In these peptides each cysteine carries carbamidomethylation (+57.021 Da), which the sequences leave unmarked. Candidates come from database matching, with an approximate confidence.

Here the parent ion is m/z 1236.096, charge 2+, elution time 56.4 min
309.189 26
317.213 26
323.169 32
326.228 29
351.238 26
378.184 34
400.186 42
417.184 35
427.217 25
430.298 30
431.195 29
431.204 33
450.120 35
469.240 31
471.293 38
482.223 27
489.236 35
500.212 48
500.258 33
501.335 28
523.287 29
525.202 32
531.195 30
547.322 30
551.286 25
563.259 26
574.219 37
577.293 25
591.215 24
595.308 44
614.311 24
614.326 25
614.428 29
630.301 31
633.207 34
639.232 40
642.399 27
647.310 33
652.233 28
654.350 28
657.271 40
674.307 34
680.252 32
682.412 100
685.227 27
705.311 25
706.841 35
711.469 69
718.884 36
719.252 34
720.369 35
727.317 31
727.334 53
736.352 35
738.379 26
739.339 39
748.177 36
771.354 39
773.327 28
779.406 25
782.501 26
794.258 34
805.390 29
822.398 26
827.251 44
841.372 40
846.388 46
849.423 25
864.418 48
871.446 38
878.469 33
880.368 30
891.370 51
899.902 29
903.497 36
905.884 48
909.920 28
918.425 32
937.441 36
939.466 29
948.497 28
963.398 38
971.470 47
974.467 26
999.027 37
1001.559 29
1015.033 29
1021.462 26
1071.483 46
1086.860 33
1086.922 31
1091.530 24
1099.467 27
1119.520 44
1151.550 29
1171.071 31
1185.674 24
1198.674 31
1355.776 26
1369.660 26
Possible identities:
* YSEPVSLGSAQS(ph)PPLS(ph)PLALGIK 75%
* something unlisted 25%
Precursor neutral mass: 2470.177 Da
Peak annotations: 317.21 = y3, 430.30 = y4, 501.34 = y5, 711.47 = y7, 878.47 = y8, 1119.52 = b11, 939.47 = y18-H2O++, 1091.53 = a11

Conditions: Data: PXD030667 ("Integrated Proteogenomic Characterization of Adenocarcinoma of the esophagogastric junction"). The sample was sourced from Homo sapiens. Tissue ground in liquid nitrogen, Triton X-100 lysis, TCA precipitation, trypsin digestion; IMAC phosphopeptide enrichment for phosphoproteome; nanoElute nanoLC on 25 cm C18 column, timsTOF Pro in PASEF mode. The peptides come from proteins digested with trypsin.